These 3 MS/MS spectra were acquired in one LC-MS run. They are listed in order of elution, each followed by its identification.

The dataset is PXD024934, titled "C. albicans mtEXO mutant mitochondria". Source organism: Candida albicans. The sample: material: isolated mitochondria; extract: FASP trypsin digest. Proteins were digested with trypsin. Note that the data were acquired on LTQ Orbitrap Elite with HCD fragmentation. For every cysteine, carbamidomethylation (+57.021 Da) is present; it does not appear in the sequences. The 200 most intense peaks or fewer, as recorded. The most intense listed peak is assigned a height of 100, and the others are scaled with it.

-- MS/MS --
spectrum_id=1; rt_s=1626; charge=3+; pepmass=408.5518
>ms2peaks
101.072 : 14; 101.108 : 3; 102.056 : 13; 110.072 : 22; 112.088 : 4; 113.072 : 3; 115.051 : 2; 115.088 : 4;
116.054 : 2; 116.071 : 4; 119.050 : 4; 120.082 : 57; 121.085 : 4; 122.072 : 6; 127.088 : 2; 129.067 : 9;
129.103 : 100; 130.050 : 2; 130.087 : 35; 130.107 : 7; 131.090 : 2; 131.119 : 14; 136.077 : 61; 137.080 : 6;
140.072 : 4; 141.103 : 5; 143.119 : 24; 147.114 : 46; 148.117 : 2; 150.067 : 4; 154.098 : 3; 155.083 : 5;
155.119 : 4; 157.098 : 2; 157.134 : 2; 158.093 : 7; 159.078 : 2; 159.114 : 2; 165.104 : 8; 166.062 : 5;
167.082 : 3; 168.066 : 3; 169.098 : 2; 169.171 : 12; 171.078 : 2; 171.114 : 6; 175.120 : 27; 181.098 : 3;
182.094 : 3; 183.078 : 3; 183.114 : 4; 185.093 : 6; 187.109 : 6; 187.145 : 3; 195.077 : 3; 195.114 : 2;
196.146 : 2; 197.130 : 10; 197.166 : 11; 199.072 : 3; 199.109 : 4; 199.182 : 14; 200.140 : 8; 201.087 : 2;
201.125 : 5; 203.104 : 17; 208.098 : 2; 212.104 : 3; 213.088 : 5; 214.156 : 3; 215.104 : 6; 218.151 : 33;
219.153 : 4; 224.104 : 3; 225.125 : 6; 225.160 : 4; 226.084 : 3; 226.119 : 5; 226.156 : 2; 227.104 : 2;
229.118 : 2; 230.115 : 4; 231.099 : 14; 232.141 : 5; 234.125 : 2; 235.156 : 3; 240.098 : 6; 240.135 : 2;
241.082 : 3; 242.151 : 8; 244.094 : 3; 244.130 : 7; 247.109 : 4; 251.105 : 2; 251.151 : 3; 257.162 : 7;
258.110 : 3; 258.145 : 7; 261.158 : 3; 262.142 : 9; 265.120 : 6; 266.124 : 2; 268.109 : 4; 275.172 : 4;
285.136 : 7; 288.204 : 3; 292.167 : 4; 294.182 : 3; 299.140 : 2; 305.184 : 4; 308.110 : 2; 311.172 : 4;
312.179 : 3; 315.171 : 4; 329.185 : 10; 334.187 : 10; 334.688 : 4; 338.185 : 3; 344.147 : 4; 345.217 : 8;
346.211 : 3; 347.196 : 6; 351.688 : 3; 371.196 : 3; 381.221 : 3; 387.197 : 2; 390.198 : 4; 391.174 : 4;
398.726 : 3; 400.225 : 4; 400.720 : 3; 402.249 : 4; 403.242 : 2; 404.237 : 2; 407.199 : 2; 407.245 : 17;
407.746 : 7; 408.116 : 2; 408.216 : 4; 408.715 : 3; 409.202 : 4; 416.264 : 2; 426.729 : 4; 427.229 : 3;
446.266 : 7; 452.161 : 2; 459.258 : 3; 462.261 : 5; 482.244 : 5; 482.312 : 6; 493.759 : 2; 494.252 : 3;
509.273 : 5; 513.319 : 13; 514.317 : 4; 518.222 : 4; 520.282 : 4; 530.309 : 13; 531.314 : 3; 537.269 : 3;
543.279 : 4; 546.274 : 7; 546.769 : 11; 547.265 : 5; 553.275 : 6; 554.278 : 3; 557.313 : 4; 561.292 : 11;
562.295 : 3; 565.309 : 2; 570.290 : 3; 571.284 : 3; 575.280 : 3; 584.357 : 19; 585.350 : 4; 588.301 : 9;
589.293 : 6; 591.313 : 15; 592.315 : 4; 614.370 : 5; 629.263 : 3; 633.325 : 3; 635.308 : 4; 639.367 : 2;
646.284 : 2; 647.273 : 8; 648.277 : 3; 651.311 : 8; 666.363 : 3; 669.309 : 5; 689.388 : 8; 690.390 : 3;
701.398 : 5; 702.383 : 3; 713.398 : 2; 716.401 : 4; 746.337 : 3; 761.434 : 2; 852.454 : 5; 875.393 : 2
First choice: LQEYKDVEAK with an M+1 precursor, almost certain, 99%
Taxon: Candida albicans
Fragment matches: 101.072 (immonium Q), 101.108 (immonium K), 102.056 (immonium E), 129.103 (y1-H2O), 130.087 (y1-NH3), 130.107 (y1-H2O isotope), 131.090 (y1-NH3 isotope), 136.077 (immonium Y), 137.080 (immonium Y isotope), 147.114 (y1), 148.117 (y1 isotope), 200.140 (y2-H2O), 201.125 (y2-NH3), 214.156 (a2), 218.151 (y2), 219.153 (y2 isotope), 225.125 (b2-NH3), 242.151 (b2), 329.185 (y3-H2O), 344.147 (internal DVE), 347.196 (y3), 371.196 (b3), 408.216 (p^3+), 426.729 (y7^2+), 427.229 (y7^2+ isotope), 446.266 (y4), 482.244 (y8-H2O^2+), 494.252 (b8-H2O^2+), 543.279 (y5-H2O), 546.274 (y9-H2O^2+), 546.769 (y9-NH3^2+), 561.292 (y5), 562.295 (y5 isotope), 689.388 (y6), 690.390 (y6 isotope), 852.454 (y7)

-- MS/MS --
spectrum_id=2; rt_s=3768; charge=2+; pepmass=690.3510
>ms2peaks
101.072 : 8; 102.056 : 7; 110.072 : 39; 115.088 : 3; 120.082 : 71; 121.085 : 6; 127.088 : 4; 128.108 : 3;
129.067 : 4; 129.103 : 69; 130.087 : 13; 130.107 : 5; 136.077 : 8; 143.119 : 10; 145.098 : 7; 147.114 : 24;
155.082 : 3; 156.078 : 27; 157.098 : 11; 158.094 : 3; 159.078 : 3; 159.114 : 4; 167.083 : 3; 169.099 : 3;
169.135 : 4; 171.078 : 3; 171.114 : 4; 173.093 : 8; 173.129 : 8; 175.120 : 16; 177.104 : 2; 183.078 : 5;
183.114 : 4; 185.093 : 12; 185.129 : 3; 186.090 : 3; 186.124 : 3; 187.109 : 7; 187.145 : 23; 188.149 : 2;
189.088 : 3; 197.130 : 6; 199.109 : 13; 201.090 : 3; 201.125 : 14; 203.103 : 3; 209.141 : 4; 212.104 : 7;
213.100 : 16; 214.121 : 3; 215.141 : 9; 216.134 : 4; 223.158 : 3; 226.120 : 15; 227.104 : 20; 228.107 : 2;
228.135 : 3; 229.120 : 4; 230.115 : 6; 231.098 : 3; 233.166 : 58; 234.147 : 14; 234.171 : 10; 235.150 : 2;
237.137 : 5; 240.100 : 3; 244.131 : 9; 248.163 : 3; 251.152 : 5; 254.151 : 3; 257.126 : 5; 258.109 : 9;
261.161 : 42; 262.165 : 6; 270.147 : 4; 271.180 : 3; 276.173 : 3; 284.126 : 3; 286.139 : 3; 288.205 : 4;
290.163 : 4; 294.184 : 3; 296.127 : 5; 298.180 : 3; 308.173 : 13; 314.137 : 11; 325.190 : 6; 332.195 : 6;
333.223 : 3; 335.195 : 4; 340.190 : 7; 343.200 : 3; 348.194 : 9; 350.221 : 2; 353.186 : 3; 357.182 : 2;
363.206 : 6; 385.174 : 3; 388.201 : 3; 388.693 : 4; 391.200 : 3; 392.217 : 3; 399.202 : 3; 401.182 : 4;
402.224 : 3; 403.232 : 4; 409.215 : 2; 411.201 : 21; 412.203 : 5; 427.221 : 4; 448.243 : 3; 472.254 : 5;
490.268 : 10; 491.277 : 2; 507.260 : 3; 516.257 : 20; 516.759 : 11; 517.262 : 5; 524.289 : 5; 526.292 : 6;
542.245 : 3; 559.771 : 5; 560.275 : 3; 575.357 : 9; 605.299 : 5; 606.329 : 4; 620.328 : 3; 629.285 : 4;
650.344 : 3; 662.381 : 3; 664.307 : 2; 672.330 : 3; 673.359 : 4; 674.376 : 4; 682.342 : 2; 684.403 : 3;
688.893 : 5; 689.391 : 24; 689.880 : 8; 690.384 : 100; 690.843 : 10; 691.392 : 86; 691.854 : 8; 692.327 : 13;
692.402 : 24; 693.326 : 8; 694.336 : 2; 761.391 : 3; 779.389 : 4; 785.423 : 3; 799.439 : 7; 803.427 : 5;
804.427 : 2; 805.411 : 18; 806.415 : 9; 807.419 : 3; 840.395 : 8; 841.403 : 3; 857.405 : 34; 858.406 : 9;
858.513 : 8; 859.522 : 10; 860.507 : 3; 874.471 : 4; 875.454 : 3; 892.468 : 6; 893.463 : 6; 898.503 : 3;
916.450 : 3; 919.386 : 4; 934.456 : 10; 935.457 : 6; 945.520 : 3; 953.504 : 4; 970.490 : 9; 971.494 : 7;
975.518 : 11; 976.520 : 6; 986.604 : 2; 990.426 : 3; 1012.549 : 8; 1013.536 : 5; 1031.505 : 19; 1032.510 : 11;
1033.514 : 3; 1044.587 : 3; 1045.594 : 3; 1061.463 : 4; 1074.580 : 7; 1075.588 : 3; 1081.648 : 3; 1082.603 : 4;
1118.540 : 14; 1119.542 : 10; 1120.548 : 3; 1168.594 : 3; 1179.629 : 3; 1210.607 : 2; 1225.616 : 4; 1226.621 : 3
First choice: FLSPELSDSAANK with an M+1 precursor, almost certain, 99%
Taxon: Candida albicans
Fragment matches: 102.056 (immonium E), 120.082 (immonium F), 121.085 (immonium F isotope), 129.103 (y1-H2O), 130.087 (y1-NH3), 130.107 (y1-H2O isotope), 147.114 (y1), 212.104 (internal SAA-H2O), 230.115 (internal SAA), 233.166 (a2), 234.171 (a2 isotope), 244.131 (y2-NH3), 257.126 (internal AAN), 261.161 (b2), 262.165 (b2 isotope), 296.127 (internal SPE-H2O), 298.180 (internal LSP), 314.137 (internal SPE), 332.195 (y3), 340.190 (internal PEL), 348.194 (b3), 403.232 (y4), 427.221 (internal LSPE), 472.254 (y5-H2O), 490.268 (y5), 516.257 (y10^2+), 516.759 (y10^2+ isotope), 517.262 (y10^2+ 2nd isotope), 542.245 (internal PELSD), 559.771 (y11^2+), 560.275 (y11^2+ isotope), 605.299 (y6), 629.285 (internal PELSDS), 692.327 (y7), 693.326 (y7 isotope), 805.411 (y8), 806.415 (y8 isotope), 807.419 (y8 2nd isotope), 916.450 (y9-H2O), 934.456 (y9), 935.457 (y9 isotope), 1031.505 (y10), 1032.510 (y10 isotope), 1033.514 (y10 2nd isotope), 1118.540 (b11), 1119.542 (b11 isotope), 1120.548 (b11 2nd isotope)

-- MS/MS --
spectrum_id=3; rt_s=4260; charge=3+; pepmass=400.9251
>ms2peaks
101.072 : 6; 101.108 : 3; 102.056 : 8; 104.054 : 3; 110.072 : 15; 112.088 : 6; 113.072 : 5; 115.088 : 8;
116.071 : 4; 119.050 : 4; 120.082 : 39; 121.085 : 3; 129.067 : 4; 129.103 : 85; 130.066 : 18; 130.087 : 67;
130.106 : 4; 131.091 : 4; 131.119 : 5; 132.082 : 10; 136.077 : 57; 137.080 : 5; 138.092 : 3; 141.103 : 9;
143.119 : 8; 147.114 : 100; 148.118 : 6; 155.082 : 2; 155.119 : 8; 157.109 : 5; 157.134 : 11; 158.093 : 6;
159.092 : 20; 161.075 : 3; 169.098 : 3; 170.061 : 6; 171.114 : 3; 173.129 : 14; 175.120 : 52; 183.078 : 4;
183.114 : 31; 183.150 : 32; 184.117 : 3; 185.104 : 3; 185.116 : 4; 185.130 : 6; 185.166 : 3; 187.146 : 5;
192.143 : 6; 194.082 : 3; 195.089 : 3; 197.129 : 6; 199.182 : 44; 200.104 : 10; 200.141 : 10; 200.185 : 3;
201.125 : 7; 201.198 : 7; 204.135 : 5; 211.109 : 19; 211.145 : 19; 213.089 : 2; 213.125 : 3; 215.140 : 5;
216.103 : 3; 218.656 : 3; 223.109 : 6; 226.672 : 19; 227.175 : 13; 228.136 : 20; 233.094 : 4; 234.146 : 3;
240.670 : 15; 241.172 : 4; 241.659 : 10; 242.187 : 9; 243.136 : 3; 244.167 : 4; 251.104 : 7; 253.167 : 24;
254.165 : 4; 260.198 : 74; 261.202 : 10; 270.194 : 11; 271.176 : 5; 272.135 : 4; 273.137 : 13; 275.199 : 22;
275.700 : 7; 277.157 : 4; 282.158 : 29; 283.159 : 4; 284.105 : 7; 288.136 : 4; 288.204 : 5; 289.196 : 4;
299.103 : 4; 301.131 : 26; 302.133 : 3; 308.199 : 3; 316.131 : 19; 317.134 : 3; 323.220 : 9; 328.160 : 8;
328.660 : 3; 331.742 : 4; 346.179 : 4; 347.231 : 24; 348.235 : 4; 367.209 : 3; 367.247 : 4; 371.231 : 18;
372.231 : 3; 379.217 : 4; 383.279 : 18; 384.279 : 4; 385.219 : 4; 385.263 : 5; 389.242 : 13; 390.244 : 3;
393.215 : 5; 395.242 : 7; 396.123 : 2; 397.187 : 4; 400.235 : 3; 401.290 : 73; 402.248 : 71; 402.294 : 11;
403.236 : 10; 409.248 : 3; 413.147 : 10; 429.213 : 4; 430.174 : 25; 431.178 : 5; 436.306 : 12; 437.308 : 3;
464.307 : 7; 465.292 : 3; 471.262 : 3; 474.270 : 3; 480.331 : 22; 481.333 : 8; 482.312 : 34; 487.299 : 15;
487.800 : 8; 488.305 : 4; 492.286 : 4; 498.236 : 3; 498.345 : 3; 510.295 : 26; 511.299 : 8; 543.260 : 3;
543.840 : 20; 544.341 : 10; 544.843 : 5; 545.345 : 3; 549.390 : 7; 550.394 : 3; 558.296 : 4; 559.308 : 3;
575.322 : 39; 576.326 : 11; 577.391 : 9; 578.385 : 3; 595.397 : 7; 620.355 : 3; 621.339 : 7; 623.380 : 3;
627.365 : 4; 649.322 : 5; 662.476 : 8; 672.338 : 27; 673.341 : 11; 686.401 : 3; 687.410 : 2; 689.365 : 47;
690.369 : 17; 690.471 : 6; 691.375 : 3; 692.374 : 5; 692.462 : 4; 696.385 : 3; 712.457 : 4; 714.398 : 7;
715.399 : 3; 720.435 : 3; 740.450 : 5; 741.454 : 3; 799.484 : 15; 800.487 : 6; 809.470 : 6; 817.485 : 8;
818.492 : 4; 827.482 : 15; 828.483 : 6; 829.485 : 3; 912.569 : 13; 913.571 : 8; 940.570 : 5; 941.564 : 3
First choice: LIRPPIYSLK with an M+1 precursor, almost certain, 99%
Taxon: Candida albicans
Fragment matches: 101.108 (immonium K), 112.088 (immonium R-NH3), 129.103 (y1-H2O), 130.087 (y1-NH3), 130.106 (y1-H2O isotope), 131.091 (y1-NH3 isotope), 136.077 (immonium Y), 137.080 (immonium Y isotope), 147.114 (y1), 148.118 (y1 isotope), 192.143 (b3^2+), 199.182 (a2), 200.185 (a2 isotope), 240.670 (b4^2+), 241.172 (b4^2+ isotope), 242.187 (y2-H2O), 260.198 (y2), 261.202 (y2 isotope), 289.196 (b5^2+), 308.199 (internal PPI), 347.231 (y3), 348.235 (y3 isotope), 367.247 (internal IRP), 383.279 (b3), 384.279 (b3 isotope), 409.248 (y7^2+), 471.262 (internal PPIY), 480.331 (b4), 481.333 (b4 isotope), 487.299 (y8^2+), 487.800 (y8^2+ isotope), 488.305 (y8^2+ 2nd isotope), 492.286 (y4-H2O), 510.295 (y4), 511.299 (y4 isotope), 543.840 (y9^2+), 544.341 (y9^2+ isotope), 544.843 (y9^2+ 2nd isotope), 545.345 (y9^2+ 3rd isotope), 549.390 (a5), 550.394 (a5 isotope), 558.296 (internal PPIYS), 577.391 (b5), 623.380 (y5), 662.476 (a6), 690.471 (b6), 720.435 (y6), 817.485 (y7), 818.492 (y7 isotope), 912.569 (a8), 913.571 (a8 isotope), 940.570 (b8)